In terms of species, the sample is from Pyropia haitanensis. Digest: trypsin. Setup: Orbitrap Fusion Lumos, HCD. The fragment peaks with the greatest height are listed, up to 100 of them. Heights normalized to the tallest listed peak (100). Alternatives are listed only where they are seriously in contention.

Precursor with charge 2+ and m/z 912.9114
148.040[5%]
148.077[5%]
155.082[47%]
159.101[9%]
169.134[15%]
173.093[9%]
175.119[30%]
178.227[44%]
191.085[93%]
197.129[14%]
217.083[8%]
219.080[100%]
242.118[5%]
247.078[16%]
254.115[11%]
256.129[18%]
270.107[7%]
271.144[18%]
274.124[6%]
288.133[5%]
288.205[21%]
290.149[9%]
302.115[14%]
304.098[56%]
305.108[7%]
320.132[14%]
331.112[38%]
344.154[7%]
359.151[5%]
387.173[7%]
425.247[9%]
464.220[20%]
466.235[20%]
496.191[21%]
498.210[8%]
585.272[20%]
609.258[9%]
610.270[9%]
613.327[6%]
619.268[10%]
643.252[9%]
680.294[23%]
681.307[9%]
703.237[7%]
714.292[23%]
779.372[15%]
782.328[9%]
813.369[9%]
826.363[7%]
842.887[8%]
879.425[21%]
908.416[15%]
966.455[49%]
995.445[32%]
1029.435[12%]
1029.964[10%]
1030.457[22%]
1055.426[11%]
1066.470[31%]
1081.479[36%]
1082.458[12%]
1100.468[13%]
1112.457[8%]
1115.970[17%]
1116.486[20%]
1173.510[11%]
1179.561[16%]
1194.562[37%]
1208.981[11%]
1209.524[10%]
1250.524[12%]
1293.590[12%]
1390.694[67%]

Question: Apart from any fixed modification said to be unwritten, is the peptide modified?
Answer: Negative.

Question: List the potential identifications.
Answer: DMGMPVLDSPEYSDLR, probability 0.99

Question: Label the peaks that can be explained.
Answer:
y(1) 175.119
a(2) 219.080
b(2) 247.078
y(2) 288.205
b(3) 304.098
y(7) 879.425
y(8) 966.455
y(9) 1081.479
y(10) 1194.562
y(12) 1390.694

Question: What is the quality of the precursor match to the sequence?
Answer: A theoretical m/z of 912.9108 puts the error at +0.7 ppm.